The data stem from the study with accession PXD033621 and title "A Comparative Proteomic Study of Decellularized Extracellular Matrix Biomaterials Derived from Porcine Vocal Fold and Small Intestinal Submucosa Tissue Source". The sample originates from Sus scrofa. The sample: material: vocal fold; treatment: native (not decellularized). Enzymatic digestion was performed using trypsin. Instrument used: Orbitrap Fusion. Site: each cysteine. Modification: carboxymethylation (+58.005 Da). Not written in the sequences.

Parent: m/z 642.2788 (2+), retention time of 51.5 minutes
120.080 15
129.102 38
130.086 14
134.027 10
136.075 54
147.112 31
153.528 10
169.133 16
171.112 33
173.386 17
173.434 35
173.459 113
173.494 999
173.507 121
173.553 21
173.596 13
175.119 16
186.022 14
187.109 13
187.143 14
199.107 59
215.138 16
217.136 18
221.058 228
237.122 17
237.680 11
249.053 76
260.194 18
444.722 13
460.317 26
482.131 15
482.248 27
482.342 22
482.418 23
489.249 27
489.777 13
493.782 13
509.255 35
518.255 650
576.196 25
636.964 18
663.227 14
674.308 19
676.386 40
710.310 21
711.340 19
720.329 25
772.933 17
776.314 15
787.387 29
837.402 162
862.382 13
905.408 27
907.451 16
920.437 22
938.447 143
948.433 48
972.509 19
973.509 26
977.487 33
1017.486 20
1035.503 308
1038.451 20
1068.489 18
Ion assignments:
y1: 147.11
y2: 260.19
y4: 460.32
y6: 676.39
y7: 837.40
y8: 938.45
y9: 1035.50
y9++: 518.26
b2: 249.05
y1-H2O: 129.10
y1-NH3: 130.09
y8-H2O: 920.44
y9-H2O: 1017.49
y9-H2O++: 509.26
a2: 221.06
internal PT-CO: 171.11
internal PT: 199.11
internal PTCTD: 576.20
internal PTCTDS: 663.23
Suggested sequence: SCPTCTDSLLK [99%]
Formula: C51H86N12O22S2; Theoretical neutral mass: 1282.5421 Da; Explained intensity: 48%; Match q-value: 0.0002